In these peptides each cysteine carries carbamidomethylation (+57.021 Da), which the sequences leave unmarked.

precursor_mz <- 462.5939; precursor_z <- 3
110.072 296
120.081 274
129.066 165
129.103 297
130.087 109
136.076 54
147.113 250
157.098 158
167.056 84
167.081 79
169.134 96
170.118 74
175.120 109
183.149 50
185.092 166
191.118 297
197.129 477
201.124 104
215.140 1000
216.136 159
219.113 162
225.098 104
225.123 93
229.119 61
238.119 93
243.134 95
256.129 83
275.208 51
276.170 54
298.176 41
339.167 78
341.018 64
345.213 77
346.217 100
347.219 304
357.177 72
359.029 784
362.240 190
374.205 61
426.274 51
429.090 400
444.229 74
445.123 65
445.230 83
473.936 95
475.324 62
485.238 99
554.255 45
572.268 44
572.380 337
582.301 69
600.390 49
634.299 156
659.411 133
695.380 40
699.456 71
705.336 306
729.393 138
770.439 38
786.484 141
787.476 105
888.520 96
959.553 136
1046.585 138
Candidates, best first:
1) EIPSATQSPISKK [99%]
Theoretical neutral mass: 1384.7562 Da
Mass error: +2.6 ppm
Share of listed intensity explained: 38%
Cleavages seen: 11 of 12
Source protein: Myb-binding protein 1A (MYBBP1A, Q9BQG0)
Taxon: Homo sapiens
Neutral mass: 1384.760 Da
Residues whose order the peaks leave open: E1-I2
Peak identities:
129.103	y1-H2O
130.087	y1-NH3
147.113	y1
215.140	a2
225.123	b2-H2O
238.119	int PSA-H2O
243.134	b2
256.129	int PSA
275.208	y2
298.176	int IPS
345.213	y3-NH3
357.177	int PSAT
362.240	y3
426.274	int PISK
475.324	y4
485.238	int PSATQ
572.268	int PSATQS
572.380	y5
659.411	y6
770.439	y7-NH3
787.476	y7
888.520	y8
959.553	y9
1046.585	y10

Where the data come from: In terms of species, the sample is from Homo sapiens. The sample: strain: HEK293T; material: cells; method: Q Exactive, data-dependent MS/MS. The digestion used trypsin. Which fragmentation method? HCD.